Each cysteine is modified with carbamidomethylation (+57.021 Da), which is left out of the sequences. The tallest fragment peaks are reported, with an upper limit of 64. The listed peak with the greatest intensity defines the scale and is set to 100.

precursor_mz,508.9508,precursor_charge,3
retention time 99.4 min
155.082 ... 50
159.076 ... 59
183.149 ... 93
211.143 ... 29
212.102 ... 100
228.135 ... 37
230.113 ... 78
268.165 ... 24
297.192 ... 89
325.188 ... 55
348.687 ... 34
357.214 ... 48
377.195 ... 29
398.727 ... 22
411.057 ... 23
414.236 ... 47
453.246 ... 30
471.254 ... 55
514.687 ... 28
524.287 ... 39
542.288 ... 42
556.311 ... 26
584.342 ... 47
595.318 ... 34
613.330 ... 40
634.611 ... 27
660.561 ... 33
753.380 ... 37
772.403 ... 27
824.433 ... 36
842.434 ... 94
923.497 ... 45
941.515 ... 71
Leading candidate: TGALAGAATGAVIGGPLGA [very strong, 99%]
Modifications: none | Chemical formula: C66H113N19O22 | Explained intensity: 78% | Bonds covered: 9 of 18 | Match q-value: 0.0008 | Source protein: Glycine zipper domain-containing protein (RvY_13337-1, A0A1D1VW31) | Location: 248-266 | Termini: one end was not made by the enzyme
Assignments: y4 at 357.214; y7 at 584.342; b2 at 159.076; b3 at 230.113; b5 at 414.236; b6 at 471.254; b7 at 542.288; b8 at 613.330; b11 at 842.434; b12 at 941.515; b3-H2O at 212.102; b4-H2O at 325.188; b6-H2O at 453.246; b7-H2O at 524.287; b8-H2O at 595.318; b10-H2O at 753.380; b11-H2O at 824.433; b12-H2O at 923.497; int GP at 155.082; int PL-CO at 183.149; int PL at 211.143; int GAV at 228.135; int GPL at 268.165

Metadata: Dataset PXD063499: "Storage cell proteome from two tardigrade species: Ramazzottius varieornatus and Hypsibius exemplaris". Species listed for the study: Ramazzottius varieornatus and Hypsibius exemplaris. Sample details: material: storage cells; treatment: starved 48 h. Cleavage enzyme: trypsin. The spectra come from Orbitrap Exploris 480, and fragmentation was by HCD.